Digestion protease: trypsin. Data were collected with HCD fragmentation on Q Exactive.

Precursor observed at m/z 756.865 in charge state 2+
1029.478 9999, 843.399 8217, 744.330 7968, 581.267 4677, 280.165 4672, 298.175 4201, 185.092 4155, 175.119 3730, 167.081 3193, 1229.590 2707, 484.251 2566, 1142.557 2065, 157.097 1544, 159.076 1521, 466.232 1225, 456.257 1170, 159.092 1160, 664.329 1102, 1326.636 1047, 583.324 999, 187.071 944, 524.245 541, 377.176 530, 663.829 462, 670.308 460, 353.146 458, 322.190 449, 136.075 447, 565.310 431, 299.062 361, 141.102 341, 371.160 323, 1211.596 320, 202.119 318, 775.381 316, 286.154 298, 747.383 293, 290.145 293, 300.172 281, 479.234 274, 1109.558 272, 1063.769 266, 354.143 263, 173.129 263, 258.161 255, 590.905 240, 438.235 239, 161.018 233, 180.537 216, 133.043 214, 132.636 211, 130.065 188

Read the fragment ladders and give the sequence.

With m/z 756.865 and charge 2+, the precursor has a neutral mass of 1511.715 Da.

We read the y series from the C-terminus, starting from water plus a proton (19.018):
y1 175.119: +156.101 = R
y2 290.145: +115.026 = D
y3 377.176: +87.031 = S
y4 524.245: +147.069 = F
y5 581.267: +57.022 = G
y6 744.330: +163.063 = Y
y7 843.399: +99.069 = V
y8 1029.478: +186.079 = W
y9 1142.557: +113.079 = L/I
y10 1229.590: +87.033 = S
y11 1326.636: +97.046 = P
The gap from the last y ion to the whole peptide (MH+) is 186.09, which corresponds to a mass that would fit W, or S + V

Stepping through the b ions from the N-terminus, beginning from a proton (1.007):
b? 187.071: +186.064 = a mass that would fit W, or A + D, or E + G
b? 371.160: +184.089 = a mass that would fit P + S

Partial sequence: [186.064 Da]PSLWVYGFSDR. Each L may be isoleucine.

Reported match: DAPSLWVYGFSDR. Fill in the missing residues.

DA weighs 186.064, for the gap of 186.064.
The whole peptide comes to 1511.704 Da, against 1511.715 measured.

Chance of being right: 0.99
Interpreted peaks:
immonium Y 136.075
internal-PS-28 157.097
a2 159.076
immonium W 159.092
internal-PS-18 167.081
y1 175.119
internal-PS 185.092
b2 187.071
internal-WV-28 258.161
internal-PSL-18 280.165
internal-WV 286.154
y2 290.145
internal-PSL 298.175
internal-LW 300.172
b4-18 353.146
b4 371.160
y3 377.176
b5-18 466.232
internal-PSLW 484.251
y4 524.245
y5 581.267
internal-PSLWV 583.324
y11^2+ 663.829
y6 744.330
y7 843.399
y8 1029.478
y9 1142.557
y10-18 1211.596
y10 1229.590
y11 1326.636